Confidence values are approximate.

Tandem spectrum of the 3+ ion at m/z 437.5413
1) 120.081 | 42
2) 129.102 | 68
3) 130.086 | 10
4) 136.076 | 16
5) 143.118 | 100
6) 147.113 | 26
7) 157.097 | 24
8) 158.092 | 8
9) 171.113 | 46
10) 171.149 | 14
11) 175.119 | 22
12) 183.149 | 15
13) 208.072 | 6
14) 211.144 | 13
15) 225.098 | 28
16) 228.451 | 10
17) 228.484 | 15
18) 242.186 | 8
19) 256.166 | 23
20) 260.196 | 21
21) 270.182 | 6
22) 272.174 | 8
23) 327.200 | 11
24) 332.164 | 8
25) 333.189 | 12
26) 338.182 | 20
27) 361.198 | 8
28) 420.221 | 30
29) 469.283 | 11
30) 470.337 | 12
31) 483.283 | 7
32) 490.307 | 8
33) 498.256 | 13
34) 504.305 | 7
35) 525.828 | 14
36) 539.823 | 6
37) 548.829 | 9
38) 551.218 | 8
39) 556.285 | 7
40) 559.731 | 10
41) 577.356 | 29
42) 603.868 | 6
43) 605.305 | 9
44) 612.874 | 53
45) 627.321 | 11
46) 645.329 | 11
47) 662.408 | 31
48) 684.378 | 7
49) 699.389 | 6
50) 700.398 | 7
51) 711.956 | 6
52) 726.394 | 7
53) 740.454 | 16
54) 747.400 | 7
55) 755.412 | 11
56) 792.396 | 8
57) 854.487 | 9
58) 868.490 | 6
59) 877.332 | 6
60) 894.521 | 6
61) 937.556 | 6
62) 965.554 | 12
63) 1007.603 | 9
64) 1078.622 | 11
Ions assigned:
ion	m/z
imm F	120.081
y1-NH3	158.092
y1	175.119
y2	361.198
y3	498.256
y4	645.329
y5	792.396
Top hit: KDGAM(+15.99)FFHWR 0.90
Elemental formula: C61H83N17O14S
Calculated monoisotopic mass: 1309.6026 Da
Error: -0.4 ppm
Intensity explained: 11%
Cleavages seen: 5 of 9
Residues the ladder does not order: K1-M5

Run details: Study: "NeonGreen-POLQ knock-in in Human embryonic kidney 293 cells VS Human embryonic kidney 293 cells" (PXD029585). Derived from Homo sapiens. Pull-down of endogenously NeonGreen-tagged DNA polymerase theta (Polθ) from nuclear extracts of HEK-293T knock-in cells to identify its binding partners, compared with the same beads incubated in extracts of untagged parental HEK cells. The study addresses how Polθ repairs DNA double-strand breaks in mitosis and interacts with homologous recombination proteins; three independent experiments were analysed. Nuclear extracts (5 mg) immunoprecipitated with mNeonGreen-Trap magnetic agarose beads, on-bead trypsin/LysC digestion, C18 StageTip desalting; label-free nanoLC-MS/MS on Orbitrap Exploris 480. Conditions of this sample: strain: HEK-293T; material: nuclear extract; extract: mNeonGreen-Trap immunoprecipitation. The peptides come from proteins digested with trypsin. Acquisition: HCD on Orbitrap Exploris 480.